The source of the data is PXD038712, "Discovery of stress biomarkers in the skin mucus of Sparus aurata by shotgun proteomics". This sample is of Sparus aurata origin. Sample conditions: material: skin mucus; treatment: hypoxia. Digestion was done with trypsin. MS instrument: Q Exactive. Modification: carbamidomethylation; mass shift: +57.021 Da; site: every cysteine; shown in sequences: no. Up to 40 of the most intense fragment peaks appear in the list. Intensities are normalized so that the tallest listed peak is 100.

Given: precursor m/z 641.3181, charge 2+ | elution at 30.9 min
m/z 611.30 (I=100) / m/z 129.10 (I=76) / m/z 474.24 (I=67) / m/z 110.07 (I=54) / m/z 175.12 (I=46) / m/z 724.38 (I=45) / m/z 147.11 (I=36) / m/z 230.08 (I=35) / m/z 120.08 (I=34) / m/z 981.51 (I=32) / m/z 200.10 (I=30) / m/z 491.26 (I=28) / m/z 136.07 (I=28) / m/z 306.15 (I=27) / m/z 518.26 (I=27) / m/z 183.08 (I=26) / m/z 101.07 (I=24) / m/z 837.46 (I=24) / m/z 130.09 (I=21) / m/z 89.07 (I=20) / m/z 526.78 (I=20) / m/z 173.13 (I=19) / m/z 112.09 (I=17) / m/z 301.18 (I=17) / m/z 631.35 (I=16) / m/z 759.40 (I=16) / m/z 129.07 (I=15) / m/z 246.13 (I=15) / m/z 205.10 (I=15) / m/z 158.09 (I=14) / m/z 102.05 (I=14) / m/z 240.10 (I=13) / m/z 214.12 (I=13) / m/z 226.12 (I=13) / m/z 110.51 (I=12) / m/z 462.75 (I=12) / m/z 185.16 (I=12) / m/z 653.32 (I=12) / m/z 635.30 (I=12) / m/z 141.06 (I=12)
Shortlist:
* GGDAGSLLHGNAGR (0.99)
Modified residues: none
Precursor error: -0.4 ppm
Matched intensity: 54%
Cleavages seen: 8 of 13
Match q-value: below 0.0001
Source protein: Superoxide dismutase [Cu-Zn] (SOD3, A0A671WDQ2)
Position in protein: 173-186
Protein's organism: Sparus aurata
Stretches of unproven order: G1-D3, G10-G13
What each peak is:
* 101.07 = internal-AG-CO
* 110.07 = H immonium
* 112.09 = R-NH3 immonium
* 129.07 = internal-AG
* 158.09 = y1-NH3
* 175.12 = y1
* 230.08 = b3
* 462.75 = y9²⁺
* 474.24 = y5
* 491.26 = y10²⁺
* 518.26 = y11-NH3²⁺
* 526.78 = y11²⁺
* 611.30 = y6
* 653.32 = b8-H2O
* 724.38 = y7
* 837.46 = y8
* 981.51 = y10